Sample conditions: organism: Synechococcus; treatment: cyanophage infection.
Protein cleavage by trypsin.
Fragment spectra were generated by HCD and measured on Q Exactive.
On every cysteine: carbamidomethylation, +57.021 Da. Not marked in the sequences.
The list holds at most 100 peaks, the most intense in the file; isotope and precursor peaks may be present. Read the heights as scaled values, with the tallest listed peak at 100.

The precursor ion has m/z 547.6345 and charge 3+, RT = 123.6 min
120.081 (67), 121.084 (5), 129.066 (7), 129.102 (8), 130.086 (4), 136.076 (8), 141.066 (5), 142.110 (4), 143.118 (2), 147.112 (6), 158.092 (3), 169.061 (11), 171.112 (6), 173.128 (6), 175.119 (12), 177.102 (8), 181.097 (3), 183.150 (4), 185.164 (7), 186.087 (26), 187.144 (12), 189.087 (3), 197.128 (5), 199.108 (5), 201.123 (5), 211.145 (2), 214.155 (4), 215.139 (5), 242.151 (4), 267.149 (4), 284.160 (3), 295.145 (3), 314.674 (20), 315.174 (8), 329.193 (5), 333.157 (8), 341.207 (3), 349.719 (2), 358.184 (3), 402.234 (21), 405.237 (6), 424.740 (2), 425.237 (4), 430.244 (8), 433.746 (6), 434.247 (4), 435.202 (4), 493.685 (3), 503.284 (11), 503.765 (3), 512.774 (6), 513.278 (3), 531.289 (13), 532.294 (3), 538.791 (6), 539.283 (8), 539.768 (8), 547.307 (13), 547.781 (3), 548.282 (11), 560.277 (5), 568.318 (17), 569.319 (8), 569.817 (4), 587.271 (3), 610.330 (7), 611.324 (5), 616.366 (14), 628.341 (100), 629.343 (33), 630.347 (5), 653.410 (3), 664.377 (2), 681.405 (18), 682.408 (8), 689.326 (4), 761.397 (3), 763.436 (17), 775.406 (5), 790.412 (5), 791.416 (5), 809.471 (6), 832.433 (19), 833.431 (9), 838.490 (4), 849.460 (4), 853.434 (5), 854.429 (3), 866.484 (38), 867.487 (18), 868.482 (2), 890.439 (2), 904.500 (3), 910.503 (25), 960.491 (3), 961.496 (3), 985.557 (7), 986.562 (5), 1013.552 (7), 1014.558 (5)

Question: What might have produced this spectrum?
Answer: NSRPLLGQFPTTGPR
Probability: 85%
Alternatives: NSRPLLQGFPTTGPR [15%]
Two adjacent residues could be the other way round.

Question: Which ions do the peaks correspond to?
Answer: 120.081 F immonium | 121.084 F immonium M+1 | 143.118 int(LG-CO) | 158.092 y1-NH3 | 171.112 int(LG) | 175.119 y1 | 181.097 int(PT-H2O) | 183.150 int(PL-CO) | 199.108 int(PT) | 211.145 int(PL) | 314.674 y6 2+ | 315.174 y6 2+ M+1 | 329.193 y3 | 341.207 b6 2+ | 358.184 b3 | 424.740 b8-H2O 2+ | 425.237 b8-NH3 2+ | 430.244 y4 | 433.746 b8 2+ | 434.247 b8 2+ M+1 | 531.289 y5 | 532.294 y5 M+1 | 568.318 b5 | 569.319 b5 M+1 | 610.330 y6-H2O | 628.341 y6 | 629.343 y6 M+1 | 630.347 y6 M+2 | 653.410 a6 | 664.377 b6-NH3 | 681.405 b6 | 682.408 b6 M+1 | 775.406 y7 | 838.490 a8 | 849.460 b8-NH3 | 866.484 b8 | 867.487 b8 M+1 | 960.491 y9 | 961.496 y9 M+1 | 985.557 a9 | 986.562 a9 M+1 | 1013.552 b9 | 1014.558 b9 M+1
Probably mixed in: GQFFITPGTK [z=2] - 147.112 y1 | 186.087 b2 | 333.157 b3 | 402.234 y4 | 503.284 y5 | 616.366 y6 | 763.436 y7 | 910.503 y8